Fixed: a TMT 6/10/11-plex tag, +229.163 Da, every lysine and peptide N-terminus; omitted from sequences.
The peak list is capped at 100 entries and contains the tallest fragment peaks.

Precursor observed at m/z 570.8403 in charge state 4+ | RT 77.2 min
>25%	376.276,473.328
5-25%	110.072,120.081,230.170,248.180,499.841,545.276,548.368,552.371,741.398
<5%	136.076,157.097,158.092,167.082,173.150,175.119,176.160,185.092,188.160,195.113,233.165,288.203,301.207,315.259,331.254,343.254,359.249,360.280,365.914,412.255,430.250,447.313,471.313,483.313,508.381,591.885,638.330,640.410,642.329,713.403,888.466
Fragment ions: 376.276 = y1 +K | 473.328 = y2 +P | 499.841 = y5++ +PAK | 548.368 = y6++ +P | 365.914 = y6+++ | 591.885 = y7++ +S | 640.410 = y8++ +P | 301.207 = b1 +A | 430.250 = b2 +E | 545.276 = b3 +D | 642.329 = b4 +P | 741.398 = b5 +V | 888.466 = b6 +F | 359.249 = y1-NH3 | 713.403 = a5 | 157.097 = int PS-CO | 167.082 = int PS-H2O | 185.092 = int PS | 195.113 = int PP | 120.081 = immonium F | 230.170 = intact tag
Best candidate: AEDPVFLPSPPAKPK (near certain)
Modifications: only the fixed ones | Elemental formula: C99[13C]12H177N20[15N]3O27 | Calculated monoisotopic mass: 2279.3498 Da | Organism: Equus caballus | Residues whose order the peaks leave open: P11-K13

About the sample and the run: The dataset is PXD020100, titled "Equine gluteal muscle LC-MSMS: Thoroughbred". The specimen is from Equus caballus. Recorded for this sample: strain: Thoroughbred; material: gluteus medius muscle; mixed groups: 5 RER-susceptible and 5 control horses in one TMT11 multiplex. Digestion was done with trypsin. The mass spectrometer was Q Exactive HF.